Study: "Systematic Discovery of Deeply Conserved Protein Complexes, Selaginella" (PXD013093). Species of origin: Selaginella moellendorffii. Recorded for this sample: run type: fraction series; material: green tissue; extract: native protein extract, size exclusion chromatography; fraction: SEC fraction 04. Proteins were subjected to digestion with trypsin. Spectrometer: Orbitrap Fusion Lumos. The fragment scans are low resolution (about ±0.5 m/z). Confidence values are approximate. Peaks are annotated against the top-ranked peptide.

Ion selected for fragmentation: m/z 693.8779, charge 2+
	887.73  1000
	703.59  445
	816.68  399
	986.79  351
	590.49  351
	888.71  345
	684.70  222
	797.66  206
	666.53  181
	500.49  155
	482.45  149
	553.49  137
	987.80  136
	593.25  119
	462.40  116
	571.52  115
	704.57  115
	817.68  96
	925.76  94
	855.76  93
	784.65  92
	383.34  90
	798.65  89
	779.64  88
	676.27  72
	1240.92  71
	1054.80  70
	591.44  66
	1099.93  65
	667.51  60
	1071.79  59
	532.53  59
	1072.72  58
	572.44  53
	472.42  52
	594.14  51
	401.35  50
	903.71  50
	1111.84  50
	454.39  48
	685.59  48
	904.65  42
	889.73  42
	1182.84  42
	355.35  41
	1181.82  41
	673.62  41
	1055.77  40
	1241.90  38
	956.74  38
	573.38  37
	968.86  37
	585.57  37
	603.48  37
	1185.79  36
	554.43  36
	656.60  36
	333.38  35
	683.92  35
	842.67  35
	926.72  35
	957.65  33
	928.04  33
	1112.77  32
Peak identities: 333.38 -> y3+, 383.34 -> b4-H2O+, 401.35 -> b4+, 462.40 -> y4+, 472.42 -> a5+, 482.45 -> b5-H2O+, 500.49 -> b5+, 553.49 -> b6-H2O+, 554.43 -> b6-H2O+ isotope, 571.52 -> b6+, 590.49 -> y5+, 591.44 -> y5+ isotope, 656.60 -> a7+, 666.53 -> b7-H2O+, 667.51 -> b7-H2O+ isotope, 684.70 -> b7+, 703.59 -> y6+, 704.57 -> y6+ isotope, 779.64 -> b8-H2O+, 797.66 -> b8+, 816.68 -> y7+, 817.68 -> y7+ isotope, 887.73 -> y8+, 888.71 -> y8+ isotope, 925.76 -> b9+, 926.72 -> b9+ isotope, 986.79 -> y9+, 987.80 -> y9+ isotope, 1054.80 -> b10+, 1055.77 -> b10+ isotope, 1099.93 -> y10+, 1111.84 -> b11+, 1112.77 -> b11+ isotope
Candidate sequences:
#1 ESALVAILQEGEK [0.99]
Formula: C60H103N15O22 | Mass error: +0.7 ppm | Share of listed intensity explained: 77% | Cleavages seen: 9 of 12 | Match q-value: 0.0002 | Stretches of unproven order: E1-A3, E12-K13